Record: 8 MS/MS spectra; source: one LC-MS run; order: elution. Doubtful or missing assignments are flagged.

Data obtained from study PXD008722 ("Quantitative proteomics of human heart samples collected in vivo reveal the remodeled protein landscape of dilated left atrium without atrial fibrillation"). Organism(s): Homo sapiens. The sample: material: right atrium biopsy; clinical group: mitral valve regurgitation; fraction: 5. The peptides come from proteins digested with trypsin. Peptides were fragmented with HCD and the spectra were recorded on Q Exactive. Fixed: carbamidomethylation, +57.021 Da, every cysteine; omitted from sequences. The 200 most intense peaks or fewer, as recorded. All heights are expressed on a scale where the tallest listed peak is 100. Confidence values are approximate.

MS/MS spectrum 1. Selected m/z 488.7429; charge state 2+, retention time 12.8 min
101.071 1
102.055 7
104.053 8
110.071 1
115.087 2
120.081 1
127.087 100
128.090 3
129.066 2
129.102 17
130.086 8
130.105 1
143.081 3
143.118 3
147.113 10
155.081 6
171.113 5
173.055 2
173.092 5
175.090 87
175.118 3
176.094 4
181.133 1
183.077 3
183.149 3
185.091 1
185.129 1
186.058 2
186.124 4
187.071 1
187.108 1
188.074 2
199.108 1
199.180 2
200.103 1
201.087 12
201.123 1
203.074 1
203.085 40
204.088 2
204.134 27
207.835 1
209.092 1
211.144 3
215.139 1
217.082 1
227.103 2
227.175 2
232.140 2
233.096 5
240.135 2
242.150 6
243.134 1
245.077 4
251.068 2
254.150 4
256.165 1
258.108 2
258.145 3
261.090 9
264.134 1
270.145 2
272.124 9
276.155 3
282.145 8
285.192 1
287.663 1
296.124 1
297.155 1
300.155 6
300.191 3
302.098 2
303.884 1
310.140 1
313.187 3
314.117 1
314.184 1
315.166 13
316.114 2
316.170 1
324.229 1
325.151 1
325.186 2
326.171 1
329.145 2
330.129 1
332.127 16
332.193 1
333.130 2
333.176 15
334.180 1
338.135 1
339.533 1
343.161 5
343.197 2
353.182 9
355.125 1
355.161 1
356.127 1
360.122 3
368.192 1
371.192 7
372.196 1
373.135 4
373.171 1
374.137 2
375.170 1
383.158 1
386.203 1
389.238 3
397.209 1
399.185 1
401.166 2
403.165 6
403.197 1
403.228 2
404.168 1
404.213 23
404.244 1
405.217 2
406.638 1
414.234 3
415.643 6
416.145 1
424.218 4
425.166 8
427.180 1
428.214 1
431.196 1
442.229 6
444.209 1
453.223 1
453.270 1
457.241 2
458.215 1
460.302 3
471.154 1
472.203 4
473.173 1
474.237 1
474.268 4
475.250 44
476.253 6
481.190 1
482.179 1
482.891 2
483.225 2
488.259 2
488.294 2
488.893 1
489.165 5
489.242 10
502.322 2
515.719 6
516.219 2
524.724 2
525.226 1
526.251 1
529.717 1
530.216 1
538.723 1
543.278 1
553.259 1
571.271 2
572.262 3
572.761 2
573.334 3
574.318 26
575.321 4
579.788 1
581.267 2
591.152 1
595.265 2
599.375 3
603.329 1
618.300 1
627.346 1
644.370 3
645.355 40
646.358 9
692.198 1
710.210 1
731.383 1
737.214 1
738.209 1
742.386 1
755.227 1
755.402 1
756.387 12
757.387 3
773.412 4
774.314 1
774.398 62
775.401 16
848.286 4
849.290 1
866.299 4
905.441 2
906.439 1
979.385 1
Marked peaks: {"101.07": "imm. Q", "102.06": "imm. E", "104.05": "imm. M", "129.10": "y1-H2O+", "130.09": "y1-NH3+", "130.11": "y1-H2O+ M+1", "147.11": "y1+", "186.12": "y2-H2O+", "187.11": "y2-NH3+", "204.13": "y2+", "287.66": "y5++", "314.12": "b3-H2O+", "314.18": "y3-H2O+", "315.17": "y3-NH3+", "316.17": "y3-NH3+ M+1", "332.13": "b3+", "332.19": "y3+", "333.13": "b3+ M+1", "375.17": "a4+", "403.17": "b4+", "404.17": "b4+ M+1", "574.32": "y5+", "575.32": "y5+ M+1", "627.35": "y6-H2O+", "645.36": "y6+", "646.36": "y6+ M+1"}
Best match: [Acetyl]-MASAELQGK
Conf.: unlikely, 35%
Runners-up: none
Measured neutral mass: 975.471 Da

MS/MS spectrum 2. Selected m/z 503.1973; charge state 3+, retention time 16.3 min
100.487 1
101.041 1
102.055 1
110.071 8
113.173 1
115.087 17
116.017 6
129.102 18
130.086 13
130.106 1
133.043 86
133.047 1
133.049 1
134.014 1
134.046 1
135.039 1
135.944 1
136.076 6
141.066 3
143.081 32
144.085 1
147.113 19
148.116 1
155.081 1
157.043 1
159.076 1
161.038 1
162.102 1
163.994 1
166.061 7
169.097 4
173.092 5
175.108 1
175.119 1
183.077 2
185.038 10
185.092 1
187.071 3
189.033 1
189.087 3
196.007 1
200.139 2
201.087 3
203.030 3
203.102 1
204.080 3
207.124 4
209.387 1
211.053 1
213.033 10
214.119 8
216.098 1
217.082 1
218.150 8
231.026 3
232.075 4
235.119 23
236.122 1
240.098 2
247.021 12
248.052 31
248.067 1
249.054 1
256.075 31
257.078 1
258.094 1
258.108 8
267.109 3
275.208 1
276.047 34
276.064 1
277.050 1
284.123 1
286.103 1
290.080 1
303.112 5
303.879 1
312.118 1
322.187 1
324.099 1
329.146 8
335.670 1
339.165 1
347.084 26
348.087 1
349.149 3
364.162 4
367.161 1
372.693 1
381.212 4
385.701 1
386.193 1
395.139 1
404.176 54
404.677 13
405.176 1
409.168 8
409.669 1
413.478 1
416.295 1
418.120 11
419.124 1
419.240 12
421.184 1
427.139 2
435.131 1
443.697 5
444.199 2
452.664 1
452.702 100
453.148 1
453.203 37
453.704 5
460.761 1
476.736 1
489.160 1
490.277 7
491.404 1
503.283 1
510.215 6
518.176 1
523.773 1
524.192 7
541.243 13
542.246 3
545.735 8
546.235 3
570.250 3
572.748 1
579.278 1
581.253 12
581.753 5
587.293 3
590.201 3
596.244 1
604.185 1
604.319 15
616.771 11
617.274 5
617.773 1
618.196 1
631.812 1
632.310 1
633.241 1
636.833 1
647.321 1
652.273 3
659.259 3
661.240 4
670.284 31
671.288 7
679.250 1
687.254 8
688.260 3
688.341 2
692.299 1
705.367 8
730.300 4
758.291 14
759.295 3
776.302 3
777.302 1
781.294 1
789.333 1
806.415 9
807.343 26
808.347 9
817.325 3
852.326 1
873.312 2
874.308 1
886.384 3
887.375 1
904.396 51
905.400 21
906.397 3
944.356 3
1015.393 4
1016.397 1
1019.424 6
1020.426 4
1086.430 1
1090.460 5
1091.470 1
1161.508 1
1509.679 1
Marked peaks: none
Best match: unknown
Measured neutral mass: 1506.570 Da

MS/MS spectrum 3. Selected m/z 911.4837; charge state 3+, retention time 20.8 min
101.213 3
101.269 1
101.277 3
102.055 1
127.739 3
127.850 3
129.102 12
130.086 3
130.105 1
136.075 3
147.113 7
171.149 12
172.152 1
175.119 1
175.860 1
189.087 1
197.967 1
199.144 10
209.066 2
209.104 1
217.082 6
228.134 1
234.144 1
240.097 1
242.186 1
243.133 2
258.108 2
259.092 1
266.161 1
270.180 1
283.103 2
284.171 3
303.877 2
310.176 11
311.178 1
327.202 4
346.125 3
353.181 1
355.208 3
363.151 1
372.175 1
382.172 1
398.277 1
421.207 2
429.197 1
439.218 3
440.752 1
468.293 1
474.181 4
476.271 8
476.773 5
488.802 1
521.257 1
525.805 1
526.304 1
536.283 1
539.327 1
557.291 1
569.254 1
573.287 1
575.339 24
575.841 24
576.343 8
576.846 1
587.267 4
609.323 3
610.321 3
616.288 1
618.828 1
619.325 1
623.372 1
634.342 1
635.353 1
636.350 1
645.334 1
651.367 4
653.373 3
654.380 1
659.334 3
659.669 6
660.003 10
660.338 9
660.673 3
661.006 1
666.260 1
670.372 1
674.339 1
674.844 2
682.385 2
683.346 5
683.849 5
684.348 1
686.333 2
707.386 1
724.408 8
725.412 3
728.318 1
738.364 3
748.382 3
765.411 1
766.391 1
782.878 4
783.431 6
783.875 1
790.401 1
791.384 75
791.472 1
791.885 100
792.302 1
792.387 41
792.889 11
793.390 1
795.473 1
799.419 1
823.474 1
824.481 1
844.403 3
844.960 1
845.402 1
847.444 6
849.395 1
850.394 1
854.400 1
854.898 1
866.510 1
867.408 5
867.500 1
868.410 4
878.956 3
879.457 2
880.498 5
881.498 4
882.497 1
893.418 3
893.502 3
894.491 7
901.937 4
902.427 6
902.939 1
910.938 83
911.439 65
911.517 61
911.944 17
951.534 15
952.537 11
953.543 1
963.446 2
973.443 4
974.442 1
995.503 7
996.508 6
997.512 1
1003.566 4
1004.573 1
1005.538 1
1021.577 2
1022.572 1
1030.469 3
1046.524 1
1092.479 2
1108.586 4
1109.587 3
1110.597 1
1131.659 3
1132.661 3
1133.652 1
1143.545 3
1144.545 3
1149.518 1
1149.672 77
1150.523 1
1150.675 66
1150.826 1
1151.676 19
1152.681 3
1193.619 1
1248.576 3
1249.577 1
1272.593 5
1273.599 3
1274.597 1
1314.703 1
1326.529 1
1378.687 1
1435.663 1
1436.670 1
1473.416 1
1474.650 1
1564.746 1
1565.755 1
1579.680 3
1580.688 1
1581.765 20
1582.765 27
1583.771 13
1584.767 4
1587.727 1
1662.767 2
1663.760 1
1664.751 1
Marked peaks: none
Best match: unknown
Measured neutral mass: 2731.429 Da

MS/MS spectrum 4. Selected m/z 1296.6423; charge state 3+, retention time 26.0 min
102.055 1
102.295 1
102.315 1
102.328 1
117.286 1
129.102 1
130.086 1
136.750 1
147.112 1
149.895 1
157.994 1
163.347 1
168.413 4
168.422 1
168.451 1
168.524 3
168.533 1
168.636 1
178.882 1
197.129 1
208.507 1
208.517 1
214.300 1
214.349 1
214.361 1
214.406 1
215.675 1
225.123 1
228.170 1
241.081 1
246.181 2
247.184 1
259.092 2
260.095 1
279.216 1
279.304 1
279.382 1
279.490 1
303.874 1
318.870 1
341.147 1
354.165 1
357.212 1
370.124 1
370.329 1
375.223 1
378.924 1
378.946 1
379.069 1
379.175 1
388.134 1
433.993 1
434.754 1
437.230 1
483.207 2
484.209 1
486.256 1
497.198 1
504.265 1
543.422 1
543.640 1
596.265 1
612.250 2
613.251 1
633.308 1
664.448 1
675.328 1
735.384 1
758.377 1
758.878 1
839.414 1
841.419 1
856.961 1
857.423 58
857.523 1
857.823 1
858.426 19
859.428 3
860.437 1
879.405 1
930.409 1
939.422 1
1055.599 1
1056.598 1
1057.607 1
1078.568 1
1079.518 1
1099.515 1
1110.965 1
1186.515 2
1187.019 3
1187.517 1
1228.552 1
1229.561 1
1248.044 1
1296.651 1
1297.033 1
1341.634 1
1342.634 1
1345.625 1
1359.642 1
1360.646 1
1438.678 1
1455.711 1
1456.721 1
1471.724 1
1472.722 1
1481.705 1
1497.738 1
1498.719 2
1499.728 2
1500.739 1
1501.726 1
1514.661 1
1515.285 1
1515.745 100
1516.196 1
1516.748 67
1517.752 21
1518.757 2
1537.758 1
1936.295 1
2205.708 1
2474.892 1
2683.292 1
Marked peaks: none
Best match: unidentified
Measured neutral mass: 3886.905 Da

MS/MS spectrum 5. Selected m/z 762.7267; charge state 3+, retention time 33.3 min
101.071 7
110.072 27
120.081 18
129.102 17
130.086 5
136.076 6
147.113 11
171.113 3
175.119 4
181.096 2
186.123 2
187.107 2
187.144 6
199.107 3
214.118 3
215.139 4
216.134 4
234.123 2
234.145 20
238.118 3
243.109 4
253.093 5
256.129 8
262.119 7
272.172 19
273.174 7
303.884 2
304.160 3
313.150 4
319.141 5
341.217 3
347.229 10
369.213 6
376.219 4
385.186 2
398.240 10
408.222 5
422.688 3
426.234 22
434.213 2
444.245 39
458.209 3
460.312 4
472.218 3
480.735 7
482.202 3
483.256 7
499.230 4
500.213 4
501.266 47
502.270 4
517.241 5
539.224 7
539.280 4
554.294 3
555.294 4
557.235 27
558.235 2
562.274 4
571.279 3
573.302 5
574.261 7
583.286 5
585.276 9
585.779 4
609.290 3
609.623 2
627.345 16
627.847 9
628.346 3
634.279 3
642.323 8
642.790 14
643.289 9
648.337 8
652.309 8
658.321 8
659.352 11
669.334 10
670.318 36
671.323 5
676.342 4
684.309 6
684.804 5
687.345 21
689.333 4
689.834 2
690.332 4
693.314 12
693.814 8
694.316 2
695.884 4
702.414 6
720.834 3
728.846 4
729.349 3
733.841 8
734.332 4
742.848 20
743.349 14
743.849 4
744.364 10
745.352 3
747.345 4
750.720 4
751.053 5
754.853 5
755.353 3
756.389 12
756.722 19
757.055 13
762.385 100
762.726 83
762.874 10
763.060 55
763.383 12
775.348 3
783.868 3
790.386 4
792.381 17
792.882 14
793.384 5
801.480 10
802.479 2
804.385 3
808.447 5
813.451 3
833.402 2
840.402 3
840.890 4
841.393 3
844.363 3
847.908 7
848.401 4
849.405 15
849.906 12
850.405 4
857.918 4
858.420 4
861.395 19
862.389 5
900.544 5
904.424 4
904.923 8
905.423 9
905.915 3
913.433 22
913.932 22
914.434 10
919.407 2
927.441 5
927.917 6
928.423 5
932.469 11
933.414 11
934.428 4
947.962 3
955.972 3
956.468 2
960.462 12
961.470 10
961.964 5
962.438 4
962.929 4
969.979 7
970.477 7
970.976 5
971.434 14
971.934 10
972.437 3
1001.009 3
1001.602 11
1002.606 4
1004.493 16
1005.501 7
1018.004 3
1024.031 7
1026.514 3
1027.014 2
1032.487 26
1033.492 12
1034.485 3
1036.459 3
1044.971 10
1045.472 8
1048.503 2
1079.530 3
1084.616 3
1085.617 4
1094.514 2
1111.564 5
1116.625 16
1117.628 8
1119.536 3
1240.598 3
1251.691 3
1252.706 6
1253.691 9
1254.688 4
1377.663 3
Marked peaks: none
Best match: unknown
Measured neutral mass: 2285.158 Da

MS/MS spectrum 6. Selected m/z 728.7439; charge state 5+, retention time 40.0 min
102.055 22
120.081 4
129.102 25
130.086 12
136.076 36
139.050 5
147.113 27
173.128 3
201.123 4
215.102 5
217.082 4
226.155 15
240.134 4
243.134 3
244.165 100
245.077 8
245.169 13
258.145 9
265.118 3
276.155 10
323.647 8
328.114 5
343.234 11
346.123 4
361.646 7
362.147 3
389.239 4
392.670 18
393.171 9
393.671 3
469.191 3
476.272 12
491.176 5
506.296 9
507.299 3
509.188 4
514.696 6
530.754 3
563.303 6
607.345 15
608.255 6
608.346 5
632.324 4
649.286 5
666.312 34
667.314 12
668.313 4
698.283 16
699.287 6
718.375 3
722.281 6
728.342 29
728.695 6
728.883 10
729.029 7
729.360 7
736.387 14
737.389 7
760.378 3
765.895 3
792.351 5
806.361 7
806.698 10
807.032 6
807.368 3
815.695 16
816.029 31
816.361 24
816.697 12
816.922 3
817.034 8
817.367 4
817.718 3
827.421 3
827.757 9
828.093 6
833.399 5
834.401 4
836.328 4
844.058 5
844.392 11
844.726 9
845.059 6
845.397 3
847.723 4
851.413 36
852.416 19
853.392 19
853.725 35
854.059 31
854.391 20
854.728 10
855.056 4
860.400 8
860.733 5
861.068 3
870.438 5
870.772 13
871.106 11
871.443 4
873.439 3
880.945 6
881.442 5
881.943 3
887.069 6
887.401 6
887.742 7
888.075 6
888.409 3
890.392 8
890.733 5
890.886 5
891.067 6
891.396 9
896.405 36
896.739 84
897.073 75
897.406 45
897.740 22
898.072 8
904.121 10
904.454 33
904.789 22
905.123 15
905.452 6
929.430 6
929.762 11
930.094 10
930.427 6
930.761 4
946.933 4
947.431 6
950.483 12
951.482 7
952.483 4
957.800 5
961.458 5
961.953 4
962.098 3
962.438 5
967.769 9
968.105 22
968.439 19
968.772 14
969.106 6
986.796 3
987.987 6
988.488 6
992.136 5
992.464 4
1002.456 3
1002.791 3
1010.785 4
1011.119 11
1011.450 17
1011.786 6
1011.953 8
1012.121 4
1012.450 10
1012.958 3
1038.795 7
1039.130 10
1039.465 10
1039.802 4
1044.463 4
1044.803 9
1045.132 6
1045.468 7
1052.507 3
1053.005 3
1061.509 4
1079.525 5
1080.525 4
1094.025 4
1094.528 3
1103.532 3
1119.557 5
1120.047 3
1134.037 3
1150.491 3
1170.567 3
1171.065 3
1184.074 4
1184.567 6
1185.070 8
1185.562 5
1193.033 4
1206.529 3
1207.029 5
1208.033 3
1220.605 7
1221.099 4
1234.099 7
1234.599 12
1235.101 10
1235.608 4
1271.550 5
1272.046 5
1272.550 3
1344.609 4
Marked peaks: none
Best match: no confident match
Measured neutral mass: 3638.683 Da

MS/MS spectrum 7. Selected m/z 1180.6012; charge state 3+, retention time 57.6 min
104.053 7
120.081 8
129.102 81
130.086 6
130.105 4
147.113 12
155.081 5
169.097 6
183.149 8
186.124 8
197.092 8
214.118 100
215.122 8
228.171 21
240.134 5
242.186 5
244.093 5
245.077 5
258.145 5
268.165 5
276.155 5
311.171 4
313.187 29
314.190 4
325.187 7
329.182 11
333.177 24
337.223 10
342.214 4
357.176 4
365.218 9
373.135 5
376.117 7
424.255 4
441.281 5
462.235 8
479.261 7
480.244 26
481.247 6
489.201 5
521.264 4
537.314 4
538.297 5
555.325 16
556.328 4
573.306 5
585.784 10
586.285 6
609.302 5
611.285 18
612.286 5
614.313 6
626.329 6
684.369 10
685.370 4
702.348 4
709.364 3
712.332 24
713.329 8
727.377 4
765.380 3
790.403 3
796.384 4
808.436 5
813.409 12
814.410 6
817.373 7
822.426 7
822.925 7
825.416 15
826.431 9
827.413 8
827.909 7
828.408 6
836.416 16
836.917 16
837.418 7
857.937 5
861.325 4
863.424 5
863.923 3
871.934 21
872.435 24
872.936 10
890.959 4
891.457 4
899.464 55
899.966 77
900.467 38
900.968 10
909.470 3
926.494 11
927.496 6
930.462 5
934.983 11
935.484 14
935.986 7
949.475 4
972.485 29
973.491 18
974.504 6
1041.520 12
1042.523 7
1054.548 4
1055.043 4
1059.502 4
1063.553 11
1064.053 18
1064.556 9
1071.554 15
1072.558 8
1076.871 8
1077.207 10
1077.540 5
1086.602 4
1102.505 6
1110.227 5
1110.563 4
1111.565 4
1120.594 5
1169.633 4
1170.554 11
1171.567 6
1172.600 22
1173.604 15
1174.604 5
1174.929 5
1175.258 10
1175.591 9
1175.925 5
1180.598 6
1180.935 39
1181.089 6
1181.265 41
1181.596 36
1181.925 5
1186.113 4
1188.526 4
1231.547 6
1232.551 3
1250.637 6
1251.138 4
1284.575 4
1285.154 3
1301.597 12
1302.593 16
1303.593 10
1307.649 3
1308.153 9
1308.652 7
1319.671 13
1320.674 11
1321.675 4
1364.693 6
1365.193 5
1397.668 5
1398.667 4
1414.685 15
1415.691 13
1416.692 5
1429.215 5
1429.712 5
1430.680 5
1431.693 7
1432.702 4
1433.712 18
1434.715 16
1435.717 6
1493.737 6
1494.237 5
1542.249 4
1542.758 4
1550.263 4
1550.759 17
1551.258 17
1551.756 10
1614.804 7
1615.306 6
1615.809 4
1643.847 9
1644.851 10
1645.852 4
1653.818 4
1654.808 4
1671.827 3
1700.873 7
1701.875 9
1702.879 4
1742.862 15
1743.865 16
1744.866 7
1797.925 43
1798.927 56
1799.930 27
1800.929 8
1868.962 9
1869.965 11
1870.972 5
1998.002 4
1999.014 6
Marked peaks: {"104.05": "imm. M", "120.08": "imm. F", "129.10": "y1-H2O+", "130.09": "y1-NH3+", "130.11": "y1-H2O+ M+1", "147.11": "y1+", "155.08": "int PG", "169.10": "int AP", "186.12": "a2+", "197.09": "b2-NH3+", "214.12": "b2+", "215.12": "b2+ M+1", "228.17": "int VK", "242.19": "int IK", "244.09": "int NE", "245.08": "int DE", "258.15": "y2-H2O+", "268.17": "int GPI", "276.16": "y2+", "311.17": "int KEA-H2O", "313.19": "b3+", "314.19": "b3+ M+1", "325.19": "int PIN", "329.18": "int KEA", "333.18": "y3+", "342.21": "int NVK", "365.22": "int PGPI", "373.14": "int NEE", "376.12": "int DEM", "424.26": "b4-NH3+", "441.28": "b4+", "462.24": "y4-H2O+", "479.26": "int PGPIN", "480.24": "y4+", "481.25": "y4+ M+1", "489.20": "int IDEM", "521.26": "b9++", "537.31": "b5-H2O+", "538.30": "b5-NH3+", "555.33": "b5+", "556.33": "b5+ M+1", "573.31": "int PINFT", "585.78": "b10++", "586.29": "b10++ M+1", "611.29": "y5+", "612.29": "y5+ M+1", "626.33": "int PGPINF", "684.37": "b6+", "685.37": "b6+ M+1", "712.33": "y6+", "796.38": "b7-NH3+", "813.41": "b7+", "814.41": "b7+ M+1", "822.43": "y14++", "822.93": "y14++ M+1", "825.42": "y7+", "827.41": "b14-H2O++", "827.91": "b14-H2O++ M+1", "828.41": "b14-H2O++ M+2", "836.42": "b14++", "836.92": "b14++ M+1", "837.42": "b14++ M+2", "863.42": "b15-NH3++", "863.92": "b15-NH3++ M+1", "871.93": "b15++", "872.44": "b15++ M+1", "872.94": "b15++ M+2", "890.96": "y16-NH3++", "891.46": "y16-NH3++ M+1", "899.46": "y16++", "899.97": "y16++ M+1", "900.47": "y16++ M+2", "900.97": "y16++ M+3", "909.47": "b8-NH3+", "926.49": "b8+", "927.50": "b8+ M+1", "934.98": "y17++", "935.48": "y17++ M+1", "935.99": "y17++ M+2", "972.49": "y8+", "973.49": "y8+ M+1", "1041.52": "b9+", "1042.52": "b9+ M+1", "1054.55": "y19-H2O++", "1055.04": "y19-H2O++ M+1", "1063.55": "y19++", "1064.05": "y19++ M+1", "1064.56": "y19++ M+2", "1071.55": "y9+", "1072.56": "y9+ M+1", "1170.55": "b10+", "1171.57": "b10+ M+1", "1172.60": "y10+", "1173.60": "y10+ M+1", "1174.60": "y10+ M+2", "1180.60": "precursor+++", "1284.58": "b11-NH3+", "1301.60": "b11+", "1302.59": "b11+ M+1", "1303.59": "b11+ M+2", "1307.65": "y23++", "1308.15": "y23++ M+1", "1308.65": "y23++ M+2", "1319.67": "y11+", "1320.67": "y11+ M+1", "1321.68": "y11+ M+2", "1397.67": "b12-NH3+", "1398.67": "b12-NH3+ M+1", "1414.69": "b12+", "1415.69": "b12+ M+1", "1416.69": "b12+ M+2", "1433.71": "y12+", "1434.72": "y12+ M+1", "1435.72": "y12+ M+2", "1550.26": "y27++", "1643.85": "y14+", "1644.85": "y14+ M+1", "1645.85": "y14+ M+2", "1653.82": "b14-H2O+", "1654.81": "b14-H2O+ M+1", "1671.83": "b14+", "1700.87": "y15+", "1701.88": "y15+ M+1", "1702.88": "y15+ M+2", "1742.86": "b15+", "1743.87": "b15+ M+1", "1744.87": "b15+ M+2", "1797.93": "y16+", "1798.93": "y16+ M+1", "1799.93": "y16+ M+2", "1800.93": "y16+ M+3", "1868.96": "y17+", "1869.97": "y17+ M+1", "1870.97": "y17+ M+2", "1998.00": "y18+", "1999.01": "y18+ M+1"}
Best match: VNVKNEEIDEMIKEAPGPINFTVFLTMFGEK
Conf.: confident, 99%
Runners-up: none
Matched intensity: 78% | Source protein: Myosin regulatory light chain 2, ventricular/cardiac muscle isoform (MYL2, P10916) | Taxon: Homo sapiens | Measured neutral mass: 3538.782 Da | Order not fixed by the main ion series: V1-N2, P18-I19

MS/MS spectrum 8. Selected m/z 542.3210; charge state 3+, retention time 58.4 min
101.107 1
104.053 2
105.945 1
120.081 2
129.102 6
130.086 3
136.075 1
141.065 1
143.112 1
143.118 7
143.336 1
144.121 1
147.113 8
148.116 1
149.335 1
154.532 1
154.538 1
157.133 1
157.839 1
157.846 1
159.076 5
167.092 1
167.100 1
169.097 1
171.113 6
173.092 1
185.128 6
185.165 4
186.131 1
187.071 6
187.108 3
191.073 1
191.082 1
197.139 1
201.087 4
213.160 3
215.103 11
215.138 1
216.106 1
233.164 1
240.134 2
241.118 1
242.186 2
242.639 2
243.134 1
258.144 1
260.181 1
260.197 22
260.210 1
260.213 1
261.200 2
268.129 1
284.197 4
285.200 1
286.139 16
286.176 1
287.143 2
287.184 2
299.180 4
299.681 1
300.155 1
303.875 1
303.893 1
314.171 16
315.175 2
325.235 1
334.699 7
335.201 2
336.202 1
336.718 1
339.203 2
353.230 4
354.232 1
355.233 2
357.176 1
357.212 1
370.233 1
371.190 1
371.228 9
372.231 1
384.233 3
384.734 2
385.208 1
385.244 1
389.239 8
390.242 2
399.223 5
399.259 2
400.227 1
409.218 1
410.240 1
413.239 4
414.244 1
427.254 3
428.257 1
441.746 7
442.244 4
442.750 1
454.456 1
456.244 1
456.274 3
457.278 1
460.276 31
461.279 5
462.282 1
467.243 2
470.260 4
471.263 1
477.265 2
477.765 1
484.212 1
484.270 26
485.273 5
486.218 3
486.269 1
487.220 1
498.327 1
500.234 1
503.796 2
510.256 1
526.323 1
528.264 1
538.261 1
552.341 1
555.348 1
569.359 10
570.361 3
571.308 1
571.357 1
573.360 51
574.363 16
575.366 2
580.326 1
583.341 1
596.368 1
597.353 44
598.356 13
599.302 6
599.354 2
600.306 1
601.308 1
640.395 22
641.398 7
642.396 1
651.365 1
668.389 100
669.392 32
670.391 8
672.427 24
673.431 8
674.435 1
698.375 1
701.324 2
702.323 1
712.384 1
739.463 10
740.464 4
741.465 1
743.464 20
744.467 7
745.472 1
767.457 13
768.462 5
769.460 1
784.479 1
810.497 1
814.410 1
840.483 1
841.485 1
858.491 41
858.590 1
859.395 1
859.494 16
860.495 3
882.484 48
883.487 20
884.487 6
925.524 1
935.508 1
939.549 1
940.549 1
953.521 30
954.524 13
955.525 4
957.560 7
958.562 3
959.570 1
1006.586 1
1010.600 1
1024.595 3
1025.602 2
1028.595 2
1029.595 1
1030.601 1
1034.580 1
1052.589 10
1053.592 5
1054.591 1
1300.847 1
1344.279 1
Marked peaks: none
Best match: no confident match
Measured neutral mass: 1623.941 Da